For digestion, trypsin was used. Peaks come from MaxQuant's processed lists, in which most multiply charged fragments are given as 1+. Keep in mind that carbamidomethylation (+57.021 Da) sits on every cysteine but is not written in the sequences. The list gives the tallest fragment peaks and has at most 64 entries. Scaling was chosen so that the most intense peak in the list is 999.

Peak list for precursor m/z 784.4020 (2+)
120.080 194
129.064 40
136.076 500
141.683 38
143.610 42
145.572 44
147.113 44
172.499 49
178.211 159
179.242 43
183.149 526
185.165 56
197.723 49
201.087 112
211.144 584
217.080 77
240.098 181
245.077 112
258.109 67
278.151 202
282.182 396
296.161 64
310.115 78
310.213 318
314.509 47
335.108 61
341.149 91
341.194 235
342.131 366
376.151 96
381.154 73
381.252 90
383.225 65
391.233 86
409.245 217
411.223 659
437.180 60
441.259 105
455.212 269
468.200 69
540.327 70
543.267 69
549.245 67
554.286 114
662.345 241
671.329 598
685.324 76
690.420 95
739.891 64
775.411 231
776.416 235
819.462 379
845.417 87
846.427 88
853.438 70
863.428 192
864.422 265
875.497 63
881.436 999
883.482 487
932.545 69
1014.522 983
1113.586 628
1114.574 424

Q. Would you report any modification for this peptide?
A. Negative.

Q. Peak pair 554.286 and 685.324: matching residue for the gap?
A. For a gap of 131.038, the match is methionine (M), with residue mass 131.040.

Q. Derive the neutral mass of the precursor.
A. A neutral mass of 1566.789 Da follows from (m/z − 1.00728) × 2.

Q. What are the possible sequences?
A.
  DEPIVMVIGAMAHGK	99%

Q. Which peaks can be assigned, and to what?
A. 147.113 = y1, 341.194 = y3, 543.267 = y5, 671.329 = y7, 883.482 = y9, 1014.522 = y10, 1113.586 = y11, 245.077 = b2, 342.131 = b3, 455.212 = b4, 554.286 = b5, 685.324 = b6, 217.080 = a2, 310.213 = int PIV

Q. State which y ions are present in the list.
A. y1, y3, y5, y7, y9, y10 and y11.

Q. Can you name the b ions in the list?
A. b2, b3, b4, b5 and b6.

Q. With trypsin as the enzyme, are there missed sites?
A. No, none.

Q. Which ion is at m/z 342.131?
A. At m/z 342.131: b3, corresponding to the first 3 residues (DEP), charge 1+.